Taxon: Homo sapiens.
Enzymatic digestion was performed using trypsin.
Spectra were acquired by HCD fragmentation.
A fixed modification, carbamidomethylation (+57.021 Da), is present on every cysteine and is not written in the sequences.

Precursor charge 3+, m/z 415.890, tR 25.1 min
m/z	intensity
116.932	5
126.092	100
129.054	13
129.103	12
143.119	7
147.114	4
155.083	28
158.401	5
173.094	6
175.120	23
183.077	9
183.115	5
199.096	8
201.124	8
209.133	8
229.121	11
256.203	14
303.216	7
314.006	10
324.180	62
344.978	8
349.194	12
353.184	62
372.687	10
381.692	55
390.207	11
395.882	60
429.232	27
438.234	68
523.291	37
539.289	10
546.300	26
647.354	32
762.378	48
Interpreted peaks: y7^2+ at 438.23 | y5^2+ at 324.18 | b3-H2O at 353.18 | y6^2+ at 381.69 | y6 at 762.38 | y5 at 647.35 | y7-H2O^2+ at 429.23 | y4 at 546.30 | y1 at 175.12 | internal LD at 229.12 | y6-H2O^2+ at 372.69 | internal LD-CO at 201.12 | y3^2+ at 209.13 | y2 at 303.22
Putative peptide: [Acetyl]-EAKLDTENKR
Certainty: 0.85
Not ruled out: EAK[Acetyl]LDTENKR, 0.15
Positional isomers that this scan does not fully resolve.
Modifications: acetylation on the N-terminus; Molecular formula: C51H88N16O20; Theoretical neutral mass: 1244.6361 Da; Share of listed intensity explained: 55%; Cleavages seen: 7 of 9; Source protein: Nephrocystin-3 (NPHP3, Q7Z494); Location: 116-125; Taxon: Homo sapiens; Precursor neutral mass: 1244.648 Da